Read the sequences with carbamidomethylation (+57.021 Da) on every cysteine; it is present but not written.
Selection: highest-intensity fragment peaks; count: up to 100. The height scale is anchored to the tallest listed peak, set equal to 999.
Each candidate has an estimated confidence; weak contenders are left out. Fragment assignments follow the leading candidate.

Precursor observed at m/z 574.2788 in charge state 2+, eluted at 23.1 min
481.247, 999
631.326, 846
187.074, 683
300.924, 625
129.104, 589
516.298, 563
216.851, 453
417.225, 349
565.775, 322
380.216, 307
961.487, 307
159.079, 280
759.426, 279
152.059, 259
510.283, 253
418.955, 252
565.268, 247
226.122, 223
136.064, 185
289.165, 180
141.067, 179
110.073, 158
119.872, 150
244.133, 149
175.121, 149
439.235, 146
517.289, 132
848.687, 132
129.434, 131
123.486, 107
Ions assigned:
mz,ion
175.121,y1 +R
289.165,y2 +N
417.225,y3 +Q
516.298,y4 +V
631.326,y5 +D
759.426,y6 +K
380.216,y6++
961.487,y8 +SD
481.247,y8++
187.074,b2 +GE
159.079,a2
565.268,precursor-H2O++
244.133,internal DK
Proposed peptide: GESDKDVQNR
Reliability: 99%
Mods: none
Mass error: +14.4 ppm
Share of listed intensity explained: 55%
Cleavages seen: 7 of 9
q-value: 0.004
Observed mass: 1146.543 Da
Cleavage: one end was not made by the enzyme

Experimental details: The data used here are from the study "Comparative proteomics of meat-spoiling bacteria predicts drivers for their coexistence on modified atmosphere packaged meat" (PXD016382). Protease: trypsin. How were the spectra acquired? On Q Exactive HF-X, using HCD.